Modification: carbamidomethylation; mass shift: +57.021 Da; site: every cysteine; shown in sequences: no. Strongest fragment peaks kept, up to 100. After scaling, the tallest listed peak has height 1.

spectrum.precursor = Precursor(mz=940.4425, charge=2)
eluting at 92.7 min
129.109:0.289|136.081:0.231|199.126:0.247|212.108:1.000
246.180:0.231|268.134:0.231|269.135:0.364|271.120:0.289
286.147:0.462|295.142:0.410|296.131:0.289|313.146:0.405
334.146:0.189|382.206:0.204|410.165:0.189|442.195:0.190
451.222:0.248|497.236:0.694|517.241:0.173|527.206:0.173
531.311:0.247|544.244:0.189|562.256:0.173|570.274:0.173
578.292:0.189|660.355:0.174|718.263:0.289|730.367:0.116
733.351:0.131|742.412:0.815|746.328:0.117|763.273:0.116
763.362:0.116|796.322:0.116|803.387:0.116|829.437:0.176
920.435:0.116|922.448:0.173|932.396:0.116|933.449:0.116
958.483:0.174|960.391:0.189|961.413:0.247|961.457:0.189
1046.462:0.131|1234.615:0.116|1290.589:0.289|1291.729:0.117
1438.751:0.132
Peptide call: PNTEFGYIESPNGLDVK
P(correct): 98%
Alternatives: none
Share of listed intensity explained: 44%; Bond coverage: 9 of 16; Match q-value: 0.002; Precursor neutral mass: 1878.870 Da; Stretches of unproven order: P1-N2, F5-G6, Y7-I8, P11-N12, G13-D15, V16-K17
Annotation:
  212.108 b2
  246.180 y2
  295.142 b3-H2O
  296.131 b3-NH3
  313.146 b3
  382.206 internal PNGL
  442.195 b4
  497.236 internal PNGLD
  531.311 y5
  742.412 y7
  829.437 y8
  922.448 b8
  958.483 y9
  1234.615 y11
  1438.751 y13

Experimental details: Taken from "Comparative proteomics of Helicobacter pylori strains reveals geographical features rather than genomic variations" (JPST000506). The sample: organism: Helicobacter pylori. Enzymatic digestion was performed using trypsin.